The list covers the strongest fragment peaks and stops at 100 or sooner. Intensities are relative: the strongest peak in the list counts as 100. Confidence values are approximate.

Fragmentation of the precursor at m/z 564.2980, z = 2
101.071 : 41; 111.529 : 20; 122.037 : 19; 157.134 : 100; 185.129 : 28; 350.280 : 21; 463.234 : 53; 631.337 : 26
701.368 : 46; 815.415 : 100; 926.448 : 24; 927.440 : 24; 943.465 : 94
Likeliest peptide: AIQNANNAGVR (confidence 90%)
Modifications: none; Chemical formula: C45H78N18O16; Theoretical neutral mass: 1126.5843 Da; Error: -2.5 ppm; Species: Eubacterium maltosivorans; Neutral mass: 1126.581 Da; Order not shown by the fragments: A1-I2, A5-R11
Annotation: 101.071 is immonium Q; 157.134 is a2; 185.129 is b2; 701.368 is y7; 815.415 is y8; 926.448 is y9-NH3; 943.465 is y9

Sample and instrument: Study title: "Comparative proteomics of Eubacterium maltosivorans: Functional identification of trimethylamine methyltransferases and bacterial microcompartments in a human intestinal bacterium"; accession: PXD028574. Sampled organism(s): Eubacterium maltosivorans. The sample: material: cells; medium: basal medium with 2.5 g/L peptone and 2.5 g/L yeast extract; time: late exponential phase. The proteins were cleaved with trypsin. Instrument: Orbitrap Exploris 480, HCD.